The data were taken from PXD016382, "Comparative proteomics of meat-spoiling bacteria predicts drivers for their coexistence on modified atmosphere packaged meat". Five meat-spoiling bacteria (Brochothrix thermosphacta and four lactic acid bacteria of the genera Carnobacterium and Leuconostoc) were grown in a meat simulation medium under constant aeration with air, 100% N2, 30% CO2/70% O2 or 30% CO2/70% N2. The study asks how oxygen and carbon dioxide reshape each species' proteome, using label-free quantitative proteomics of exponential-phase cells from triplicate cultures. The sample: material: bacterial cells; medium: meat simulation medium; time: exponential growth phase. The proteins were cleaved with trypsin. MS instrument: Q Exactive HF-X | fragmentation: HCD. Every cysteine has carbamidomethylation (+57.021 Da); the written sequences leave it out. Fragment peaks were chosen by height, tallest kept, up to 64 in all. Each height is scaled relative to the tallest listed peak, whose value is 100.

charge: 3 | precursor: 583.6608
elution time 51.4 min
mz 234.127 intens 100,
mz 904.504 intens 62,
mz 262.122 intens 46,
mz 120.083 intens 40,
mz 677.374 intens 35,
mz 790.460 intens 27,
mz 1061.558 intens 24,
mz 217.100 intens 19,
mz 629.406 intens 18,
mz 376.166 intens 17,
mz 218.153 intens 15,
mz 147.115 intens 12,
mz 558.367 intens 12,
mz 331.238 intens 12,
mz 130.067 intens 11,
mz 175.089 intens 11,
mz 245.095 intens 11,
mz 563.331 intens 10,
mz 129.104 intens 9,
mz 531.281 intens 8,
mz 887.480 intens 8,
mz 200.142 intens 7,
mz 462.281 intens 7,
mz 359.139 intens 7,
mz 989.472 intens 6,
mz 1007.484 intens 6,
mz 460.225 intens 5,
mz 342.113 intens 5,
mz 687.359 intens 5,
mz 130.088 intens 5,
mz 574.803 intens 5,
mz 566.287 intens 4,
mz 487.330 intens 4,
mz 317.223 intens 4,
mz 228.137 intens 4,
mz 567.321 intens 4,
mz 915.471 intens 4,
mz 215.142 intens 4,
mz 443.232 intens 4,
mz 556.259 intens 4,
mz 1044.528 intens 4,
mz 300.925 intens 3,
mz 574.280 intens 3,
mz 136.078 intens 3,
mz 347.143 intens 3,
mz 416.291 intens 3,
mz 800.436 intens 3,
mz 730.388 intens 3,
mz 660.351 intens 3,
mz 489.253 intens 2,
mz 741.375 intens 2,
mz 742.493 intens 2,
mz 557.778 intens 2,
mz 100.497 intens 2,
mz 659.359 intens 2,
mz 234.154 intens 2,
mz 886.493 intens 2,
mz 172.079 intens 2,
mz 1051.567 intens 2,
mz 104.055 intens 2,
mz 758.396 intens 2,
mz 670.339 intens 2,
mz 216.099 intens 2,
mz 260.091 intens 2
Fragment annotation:
mz,ion
629.406,y7
147.115,y1
558.367,y6
129.104,y1-H2O
989.472,b9-H2O
1007.484,b9
130.088,y1-NH3
487.330,y5
317.223,y3
567.321,b5-H2O
215.142,a2
136.078,imm. Y
416.291,y4
730.388,b6-H2O
742.493,y8
First choice: EIDKVYSGDIAAAVGLK [90%]
Modifications: none; Molecular formula: C78H129N19O26; Intensity explained: 14%; Bonds covered: 7 of 16; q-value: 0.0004; Protein match: Elongation factor G (fusA, A0A2R7ZU98); Protein positions: 365-381; Protein's organism: Carnobacterium divergens; Observed mass: 1747.961 Da; Residues the ladder does not order: E1-D9, G15-L16